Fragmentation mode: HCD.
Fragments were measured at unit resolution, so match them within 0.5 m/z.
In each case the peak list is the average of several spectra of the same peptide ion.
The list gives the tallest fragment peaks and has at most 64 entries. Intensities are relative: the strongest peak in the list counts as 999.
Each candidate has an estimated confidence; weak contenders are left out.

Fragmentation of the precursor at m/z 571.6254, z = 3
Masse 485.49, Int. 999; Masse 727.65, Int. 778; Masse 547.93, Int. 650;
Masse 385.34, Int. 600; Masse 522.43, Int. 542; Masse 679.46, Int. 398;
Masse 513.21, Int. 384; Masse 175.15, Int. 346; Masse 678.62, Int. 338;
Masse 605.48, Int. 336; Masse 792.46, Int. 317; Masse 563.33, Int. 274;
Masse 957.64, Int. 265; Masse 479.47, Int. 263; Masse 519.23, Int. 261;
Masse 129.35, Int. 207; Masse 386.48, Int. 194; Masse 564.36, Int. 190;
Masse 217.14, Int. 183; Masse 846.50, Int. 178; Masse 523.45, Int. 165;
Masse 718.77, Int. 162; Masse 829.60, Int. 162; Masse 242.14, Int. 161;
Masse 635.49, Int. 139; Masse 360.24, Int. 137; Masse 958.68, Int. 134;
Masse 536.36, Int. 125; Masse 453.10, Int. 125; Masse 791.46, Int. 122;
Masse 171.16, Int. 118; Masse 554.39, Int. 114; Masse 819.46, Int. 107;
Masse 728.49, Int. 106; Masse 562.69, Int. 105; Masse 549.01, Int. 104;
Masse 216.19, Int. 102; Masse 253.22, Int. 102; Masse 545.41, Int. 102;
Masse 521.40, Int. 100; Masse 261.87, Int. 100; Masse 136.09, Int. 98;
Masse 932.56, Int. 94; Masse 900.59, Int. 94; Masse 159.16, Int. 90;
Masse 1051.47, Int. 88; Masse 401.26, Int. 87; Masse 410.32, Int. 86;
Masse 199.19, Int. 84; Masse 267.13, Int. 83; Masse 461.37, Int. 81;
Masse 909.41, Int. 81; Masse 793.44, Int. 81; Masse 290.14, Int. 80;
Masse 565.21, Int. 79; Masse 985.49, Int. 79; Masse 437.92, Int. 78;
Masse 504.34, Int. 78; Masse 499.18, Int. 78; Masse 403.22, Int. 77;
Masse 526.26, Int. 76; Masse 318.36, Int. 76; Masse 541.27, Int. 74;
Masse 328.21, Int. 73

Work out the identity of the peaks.
485.49 y13+++ | 727.65 y13++ | 547.93 y10++ | 385.34 y3+ | 522.43 y4+ | 175.15 y1+ | 605.48 y11++ | 957.64 y9+ | 479.47 y9++ | 519.23 y14+++ | 386.48 y3+ M+1 | 523.45 y4+ M+1 | 829.60 y7+ | 242.14 b3-H2O+ | 635.49 y5+ | 958.68 y9+ M+1 | 261.87 y4++ | 900.59 y8+ | 159.16 b2+ | 318.36 y5++

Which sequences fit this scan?
ASTPFDHGAGHIHPLR
P(correct): 99%

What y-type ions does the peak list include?
y1, y3, y4, y5, y7, y8, y9, y10, y11, y13 and y14.

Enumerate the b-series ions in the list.
b2.

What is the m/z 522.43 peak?
mz=522.43; ion=y4+; description=the last 4 residues (HPLR), charge 1+

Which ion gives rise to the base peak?
At m/z 485.49 the ion is y13+++, which denotes the last 13 residues (PFDHGAGHIHPLR), charge 3+.